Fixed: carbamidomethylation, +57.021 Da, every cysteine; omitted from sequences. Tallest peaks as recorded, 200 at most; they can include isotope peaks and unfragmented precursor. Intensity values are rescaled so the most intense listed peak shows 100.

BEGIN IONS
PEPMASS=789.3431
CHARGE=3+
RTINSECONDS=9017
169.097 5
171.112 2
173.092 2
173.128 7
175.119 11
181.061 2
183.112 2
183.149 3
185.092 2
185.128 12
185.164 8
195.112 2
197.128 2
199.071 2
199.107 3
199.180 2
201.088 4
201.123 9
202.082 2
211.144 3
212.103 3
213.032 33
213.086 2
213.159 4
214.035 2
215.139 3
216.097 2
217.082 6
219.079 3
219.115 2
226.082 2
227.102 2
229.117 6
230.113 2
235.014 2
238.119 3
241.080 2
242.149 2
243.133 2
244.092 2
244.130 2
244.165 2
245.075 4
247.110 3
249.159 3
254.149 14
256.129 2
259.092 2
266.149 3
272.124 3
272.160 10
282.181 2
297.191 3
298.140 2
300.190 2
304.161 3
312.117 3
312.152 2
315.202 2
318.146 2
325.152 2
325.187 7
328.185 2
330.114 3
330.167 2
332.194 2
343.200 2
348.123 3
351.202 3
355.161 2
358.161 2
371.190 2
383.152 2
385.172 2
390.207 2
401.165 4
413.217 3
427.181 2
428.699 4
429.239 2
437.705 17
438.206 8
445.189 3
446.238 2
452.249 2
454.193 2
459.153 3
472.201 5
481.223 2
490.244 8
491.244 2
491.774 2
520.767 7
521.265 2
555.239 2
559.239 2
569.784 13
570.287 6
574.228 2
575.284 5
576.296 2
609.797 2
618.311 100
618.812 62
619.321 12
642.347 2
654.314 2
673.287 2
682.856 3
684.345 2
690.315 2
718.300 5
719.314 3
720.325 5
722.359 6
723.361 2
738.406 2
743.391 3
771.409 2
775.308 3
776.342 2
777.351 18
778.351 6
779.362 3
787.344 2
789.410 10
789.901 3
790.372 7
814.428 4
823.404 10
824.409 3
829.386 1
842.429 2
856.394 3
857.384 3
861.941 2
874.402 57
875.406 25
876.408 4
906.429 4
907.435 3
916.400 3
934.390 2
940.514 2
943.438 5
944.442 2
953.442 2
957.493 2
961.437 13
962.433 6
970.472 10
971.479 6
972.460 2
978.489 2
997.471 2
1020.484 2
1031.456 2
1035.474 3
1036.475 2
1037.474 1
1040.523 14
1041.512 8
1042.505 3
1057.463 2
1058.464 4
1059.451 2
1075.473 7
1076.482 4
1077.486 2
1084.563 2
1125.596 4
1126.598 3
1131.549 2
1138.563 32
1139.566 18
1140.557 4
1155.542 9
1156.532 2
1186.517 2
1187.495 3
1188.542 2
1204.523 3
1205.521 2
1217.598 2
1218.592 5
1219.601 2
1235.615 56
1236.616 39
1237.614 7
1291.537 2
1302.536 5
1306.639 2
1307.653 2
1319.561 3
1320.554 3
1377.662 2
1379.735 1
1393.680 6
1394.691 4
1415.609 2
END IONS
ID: AAEEAM(+15.99)VSELDENSPGTEWER
How sure: confident, 99%
PTMs: oxidation on M6; Elemental formula: C97H148N26O41S; Precursor error: +2.5 ppm; Protein: Clathrin light chain (clta, Q6P937); Location: 180-200; Taxon: Danio rerio
Interpreted peaks: 175.119 y1, 238.119 int PGT-H2O, 244.130 a3, 256.129 int PGT, 272.124 b3, 304.161 y2, 318.146 int AM(+15.99)V, 330.114 int EAM(+15.99)-H2O, 330.167 int SEL, 348.123 int EAM(+15.99), 358.161 int ELD, 383.152 b4-H2O, 385.172 int PGTE, 401.165 b4, 428.699 y7-H2O^2, 437.705 y7^2, 438.206 y7^2 isotope, 445.189 int SELD, 454.193 b5-H2O, 472.201 b5, 481.223 y8^2, 490.244 y3, 491.244 y3 isotope, 555.239 b6-CH4SO, 690.315 a7, 718.300 b7, 720.325 y5, 777.351 y6, 778.351 y6 isotope, 856.394 y7-H2O, 857.384 y7-NH3, 874.402 y7, 875.406 y7 isotope, 876.408 y7 2nd isotope, 934.390 b9, 961.437 y8, 962.433 y8 isotope, 1057.463 y9-H2O, 1058.464 y9-NH3, 1075.473 y9, 1076.482 y9 isotope, 1077.486 y9 2nd isotope, 1186.517 y10-H2O, 1187.495 y10-NH3, 1204.523 y10, 1205.521 y10 isotope, 1291.537 b12, 1302.536 y11-NH3, 1319.561 y11, 1320.554 y11 isotope, 1415.609 y12-NH3
Likely also present: IASAPPAFTFGQTNR, 2+, precursor 789.41. Ions: 185.128 b2, 272.160 b3, 390.207 y3, 722.359 y6, 823.404 y7, 970.472 y8, 1041.512 y9, 1138.563 y10, 1235.615 y11, 1393.680 y13

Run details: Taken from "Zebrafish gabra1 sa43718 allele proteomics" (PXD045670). Sample species: Danio rerio. Proteomics of whole brain homogenates from zebrafish larvae carrying the gabra1 sa43718 nonsense allele compared with wildtype siblings. Pools of nine brains per genotype with two biological replicates were analysed to find proteins with abnormal expression after loss of gabra1 function. Recorded for this sample: material: whole brain homogenate. Digestion enzyme: trypsin. Spectra from Q Exactive.